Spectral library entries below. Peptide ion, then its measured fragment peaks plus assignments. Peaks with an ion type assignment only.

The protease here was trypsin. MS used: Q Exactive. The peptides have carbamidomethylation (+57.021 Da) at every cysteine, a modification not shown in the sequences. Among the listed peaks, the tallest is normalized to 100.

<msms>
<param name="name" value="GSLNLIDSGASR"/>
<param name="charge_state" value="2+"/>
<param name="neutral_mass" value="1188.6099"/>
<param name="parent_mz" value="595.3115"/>
<mz>86.097 175.119 200.141 228.136 240.136 341.219 372.191 468.248 477.244 485.275 592.272 705.357 818.441 932.483</mz>
<intensity>71 11 12 29 23 10 13 11 48 12 96 100 37 38</intensity>
<ion>"L/I immonium" "y_1" "LN-CO internal" "LN internal" "b_3-H2O" "LNL internal" "b_4" "b_5-NH3" "y_5" "b_5" "y_6" "y_7" "y_8" "y_9"</ion>
</msms>
Match probability: 0.99

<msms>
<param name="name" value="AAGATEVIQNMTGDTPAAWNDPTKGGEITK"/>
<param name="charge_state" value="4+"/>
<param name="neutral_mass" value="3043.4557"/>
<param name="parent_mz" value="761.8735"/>
<mz>231.099 243.109 248.162 483.225 501.232 528.944 529.275 582.293 600.300 604.333 685.390 708.865 713.390 744.378 784.407 792.909 843.436 929.458 930.534 955.491 971.478 979.976 1045.537 1159.596 1345.667</mz>
<intensity>14 13 16 9 8 25 33 18 30 17 17 25 24 9 8 100 35 57 49 22 16 49 23 27 15</intensity>
<ion>"TE internal" "QN internal" "y_2" "b_6-H2O" "b_6" "y_15+++" "y_15+++ M+1" "b_7-H2O" "b_7" "y_6" "a_8" "y_13++" "b_8" "y_14++" "y_15-NH3++" "y_15++" "y_16++" "y_18++" "y_9" "b_10" "y_19-NH3++" "y_19++" "y_10" "y_11" "y_12"</ion>
</msms>
Match probability: 0.99